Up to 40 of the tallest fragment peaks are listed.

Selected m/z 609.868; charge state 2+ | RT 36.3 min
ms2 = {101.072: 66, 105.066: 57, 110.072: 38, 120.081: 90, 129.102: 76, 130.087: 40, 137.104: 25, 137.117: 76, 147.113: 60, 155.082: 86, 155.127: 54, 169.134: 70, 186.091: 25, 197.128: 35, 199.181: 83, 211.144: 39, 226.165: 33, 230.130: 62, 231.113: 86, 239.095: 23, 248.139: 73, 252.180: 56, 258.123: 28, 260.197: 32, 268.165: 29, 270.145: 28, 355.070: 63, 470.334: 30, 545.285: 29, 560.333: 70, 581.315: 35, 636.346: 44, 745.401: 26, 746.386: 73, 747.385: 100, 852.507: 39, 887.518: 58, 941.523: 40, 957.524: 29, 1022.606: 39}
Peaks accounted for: y1 155.127; y2 226.165; y8 852.507; y10 1022.606; y11²⁺ 560.333; b2 197.128; y1-H2O 137.117; a2 169.134; immonium Q 101.072
ID: VPGLTQAVQVAK(+8.01) [0.85]
Monoisotopic mass: 1217.7223 Da | Share of listed intensity explained: 24% | Cleavages seen: 5 of 11 | From protein: Kinesin-like protein KIF18B (KIF18B, Q86Y91) | Taxon: Homo sapiens | Stretches of unproven order: G3-L4, T5-V10

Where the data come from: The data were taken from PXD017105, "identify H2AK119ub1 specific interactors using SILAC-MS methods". Sample from Homo sapiens. Experimental condition: strain: HEK293T; material: nuclear extract pull-down; extract: mononucleosome pull-down, in-gel digest; bait: H2AK119ub1 mononucleosome and unmodified H2A mononucleosome mixed. Peptides were produced with trypsin as the protease. Precursors were fragmented using HCD; instrument: Q Exactive.